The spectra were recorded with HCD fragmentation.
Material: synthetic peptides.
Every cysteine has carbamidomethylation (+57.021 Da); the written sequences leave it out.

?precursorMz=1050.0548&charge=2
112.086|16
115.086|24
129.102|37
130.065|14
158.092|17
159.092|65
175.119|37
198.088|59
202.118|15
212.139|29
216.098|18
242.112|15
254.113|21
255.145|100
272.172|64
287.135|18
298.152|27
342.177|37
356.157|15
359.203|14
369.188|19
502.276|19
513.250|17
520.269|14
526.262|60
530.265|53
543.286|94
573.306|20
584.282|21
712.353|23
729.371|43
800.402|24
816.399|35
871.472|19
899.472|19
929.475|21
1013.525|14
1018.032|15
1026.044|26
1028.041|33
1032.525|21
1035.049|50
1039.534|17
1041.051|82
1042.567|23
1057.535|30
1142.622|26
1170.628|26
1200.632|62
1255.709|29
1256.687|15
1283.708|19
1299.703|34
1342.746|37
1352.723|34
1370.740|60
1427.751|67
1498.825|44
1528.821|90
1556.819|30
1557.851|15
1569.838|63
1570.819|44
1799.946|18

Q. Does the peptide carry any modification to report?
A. No reportable modification.

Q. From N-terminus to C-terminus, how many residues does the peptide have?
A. Residue count: 22.

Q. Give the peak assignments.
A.
| m/z | ion |
|---|---|
| 175.119 | y1 +R |
| 272.172 | y2 +P |
| 359.203 | y3 +S |
| 543.286 | y5 +PS |
| 816.399 | y7 +SW |
| 929.475 | y8 +L |
| 1042.567 | y9 +L |
| 1200.632 | y11 +GT |
| 1299.703 | y12 +V |
| 1427.751 | y14 +GA |
| 1569.838 | y16 +AA |
| 216.098 | b3 +GSA |
| 287.135 | b4 +A |
| 530.265 | b6 +SR |
| 729.371 | b9 +AAG |
| 800.402 | b10 +A |
| 899.472 | b11 +V |
| 1057.535 | b13 +GT |
| 1170.628 | b14 +L |
| 1283.708 | b15 +L |
| 1370.740 | b16 +S |
| 1556.819 | b17 +W |
| 158.092 | y1-NH3 |
| 255.145 | y2-NH3 |
| 342.177 | y3-NH3 |
| 526.262 | y5-NH3 |
| 198.088 | b3-H2O |
| 356.157 | b5-H2O |
| 584.282 | b7-NH3 |
| 1039.534 | b13-H2O |
| 520.269 | b13-H2O++ |
| 1352.723 | b16-H2O |
| 502.276 | a6 |
| 871.472 | a11 |
| 1142.622 | a14 |
| 1255.709 | a15 |
| 1342.746 | a16 |
| 1528.821 | a17 |
| 1041.051 | prec-H2O++ |
| 112.086 | imm. R-NH3 |
| 159.092 | imm. W |

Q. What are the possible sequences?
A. GSAASRAAGAVGTLLSWPSSPR
Reliability: near certain, 99%

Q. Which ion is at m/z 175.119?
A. That's y1 at m/z 175.119, in other words the last residue (R), charge 1+.